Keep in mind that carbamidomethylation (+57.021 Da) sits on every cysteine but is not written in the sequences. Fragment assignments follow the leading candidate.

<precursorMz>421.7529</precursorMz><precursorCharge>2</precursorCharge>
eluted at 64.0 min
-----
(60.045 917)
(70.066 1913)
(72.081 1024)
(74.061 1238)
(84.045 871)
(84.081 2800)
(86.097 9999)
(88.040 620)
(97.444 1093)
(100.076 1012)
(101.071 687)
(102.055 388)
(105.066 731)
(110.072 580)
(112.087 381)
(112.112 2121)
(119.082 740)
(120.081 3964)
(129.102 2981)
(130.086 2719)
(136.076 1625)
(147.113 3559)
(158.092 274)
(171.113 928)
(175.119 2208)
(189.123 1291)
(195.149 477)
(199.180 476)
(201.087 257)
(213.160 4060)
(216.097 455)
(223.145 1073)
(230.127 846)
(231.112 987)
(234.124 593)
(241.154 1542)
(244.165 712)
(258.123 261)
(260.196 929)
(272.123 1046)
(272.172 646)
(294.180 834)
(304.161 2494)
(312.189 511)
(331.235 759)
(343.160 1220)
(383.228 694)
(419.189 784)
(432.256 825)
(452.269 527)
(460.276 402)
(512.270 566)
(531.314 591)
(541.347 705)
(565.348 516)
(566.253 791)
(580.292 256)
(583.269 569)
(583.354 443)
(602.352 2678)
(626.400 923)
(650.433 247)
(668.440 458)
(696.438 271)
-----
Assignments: 86.097: immonium L/I | 213.160: a2 | 147.113: y1 | 129.102: y1-H2O | 84.081: immonium K-NH3 | 130.086: y1-NH3 | 602.352: y6 | 112.112: a1 | 241.154: b2 | 74.061: immonium T | 343.160: internal AAEA | 223.145: b2-H2O | 272.123: internal AAE | 260.196: y2 | 84.045: immonium E-H2O | 294.180: b3-H2O | 331.235: y3 | 383.228: b4 | 531.314: y5 | 512.270: b5 | 312.189: b3 | 460.276: y4 | 102.055: immonium E | 201.087: internal AE
Proposed peptide: [Delta:H(2)C(2)]-ITAAEALK (prob. 0.90)
Theoretical neutral mass: 841.4909 Da; Precursor error: +0.4 ppm; Bonds covered: 6 of 7; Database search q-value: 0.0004; Source protein: Calcium/calmodulin-dependent protein kinase type II subunit alpha (Camk2a, P11798); Protein positions: 260-267; Taxon: Mus musculus; Residues the ladder does not order: I1-T2

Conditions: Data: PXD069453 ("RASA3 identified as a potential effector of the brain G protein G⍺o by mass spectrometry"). Species sampled: Mus musculus. enzyme=trypsin. Peptides were fragmented with HCD and the spectra were recorded on Q Exactive Plus.